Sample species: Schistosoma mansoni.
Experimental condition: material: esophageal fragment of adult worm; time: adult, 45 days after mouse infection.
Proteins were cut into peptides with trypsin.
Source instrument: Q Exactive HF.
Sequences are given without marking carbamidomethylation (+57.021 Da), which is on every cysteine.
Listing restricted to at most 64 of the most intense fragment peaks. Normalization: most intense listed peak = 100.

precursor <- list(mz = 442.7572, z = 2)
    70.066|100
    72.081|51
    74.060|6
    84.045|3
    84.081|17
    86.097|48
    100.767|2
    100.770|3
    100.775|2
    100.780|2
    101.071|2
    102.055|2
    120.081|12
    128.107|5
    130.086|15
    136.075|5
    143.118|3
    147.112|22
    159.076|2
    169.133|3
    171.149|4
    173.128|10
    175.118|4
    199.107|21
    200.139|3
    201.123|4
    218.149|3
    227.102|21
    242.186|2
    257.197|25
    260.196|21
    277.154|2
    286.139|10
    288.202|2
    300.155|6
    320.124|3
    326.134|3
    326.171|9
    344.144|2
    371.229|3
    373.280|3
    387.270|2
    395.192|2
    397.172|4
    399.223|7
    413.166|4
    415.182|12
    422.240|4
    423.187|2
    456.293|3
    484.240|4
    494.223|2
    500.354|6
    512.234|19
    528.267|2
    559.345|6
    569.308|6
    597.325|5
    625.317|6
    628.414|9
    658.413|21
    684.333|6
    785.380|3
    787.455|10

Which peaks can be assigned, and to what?
70.07,immonium P
72.08,immonium V
86.10,immonium L/I
147.11,y(1)+
227.10,b(2)+
658.41,y(6)+
199.11,a(2)+
260.20,y(2)+
512.23,b(5)+
84.08,immonium K-NH3
130.09,y(1)-NH3+
415.18,int. EVDA
787.46,y(7)+
286.14,int. VDA
326.17,b(3)+
399.22,int. VDAI
559.35,y(5)+
300.16,int. DAI
625.32,b(6)+
597.33,a(6)+
484.24,a(5)+
84.05,immonium E-H2O
373.28,y(3)+
326.13,int. EVD-H2O
423.19,b(4)-H2O+
102.06,immonium E
344.14,int. EVD
494.22,b(5)-H2O+
242.19,y(2)-H2O+

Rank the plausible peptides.
PEVDAILK
Assignment confidence: high

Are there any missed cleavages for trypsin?
Count: 0.